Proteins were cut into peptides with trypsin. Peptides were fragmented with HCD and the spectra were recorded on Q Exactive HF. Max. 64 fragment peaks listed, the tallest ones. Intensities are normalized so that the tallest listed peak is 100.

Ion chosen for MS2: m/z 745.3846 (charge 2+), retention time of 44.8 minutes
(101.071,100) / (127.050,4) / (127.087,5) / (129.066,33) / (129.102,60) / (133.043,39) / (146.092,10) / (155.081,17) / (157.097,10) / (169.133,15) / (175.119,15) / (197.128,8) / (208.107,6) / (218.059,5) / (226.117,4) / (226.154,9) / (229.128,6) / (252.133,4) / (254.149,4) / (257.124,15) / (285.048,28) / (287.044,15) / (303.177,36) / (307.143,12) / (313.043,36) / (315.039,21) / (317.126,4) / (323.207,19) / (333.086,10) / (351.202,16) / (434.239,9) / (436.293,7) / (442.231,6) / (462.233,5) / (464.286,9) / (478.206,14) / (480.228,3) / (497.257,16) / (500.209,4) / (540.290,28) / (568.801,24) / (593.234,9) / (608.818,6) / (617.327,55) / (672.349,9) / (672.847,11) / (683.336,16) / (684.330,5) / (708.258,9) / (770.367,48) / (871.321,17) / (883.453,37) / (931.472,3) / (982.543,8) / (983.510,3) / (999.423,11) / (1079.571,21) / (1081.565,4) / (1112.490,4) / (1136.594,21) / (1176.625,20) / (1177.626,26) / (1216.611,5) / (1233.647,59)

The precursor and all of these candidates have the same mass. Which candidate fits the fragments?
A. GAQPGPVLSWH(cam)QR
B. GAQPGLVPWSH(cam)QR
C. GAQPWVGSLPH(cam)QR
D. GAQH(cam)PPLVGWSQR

A.

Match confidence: 90%
Matched peaks: 101.071 is a(2), 127.087 is internal PG-CO, 129.066 is b(2), 155.081 is internal PG, 169.133 is internal PV-CO, 175.119 is y(1), 197.128 is internal PV, 226.117 is internal QP, 229.128 is a(3), 252.133 is internal PGP, 254.149 is internal GPV, 257.124 is b(3), 303.177 is y(2), 351.202 is internal PGPV, 442.231 is y(6)++, 464.286 is internal PGPVL, 480.228 is y(3)-NH3, 497.257 is y(3), 540.290 is y(8)++, 568.801 is y(9)++, 608.818 is y(10)-NH3++, 617.327 is y(10)++, 672.349 is y(11)-H2O++, 672.847 is y(11)-NH3++, 683.336 is y(4), 770.367 is y(5), 883.453 is y(6), 1079.571 is y(8), 1136.594 is y(9), 1216.611 is y(10)-NH3, 1233.647 is y(10)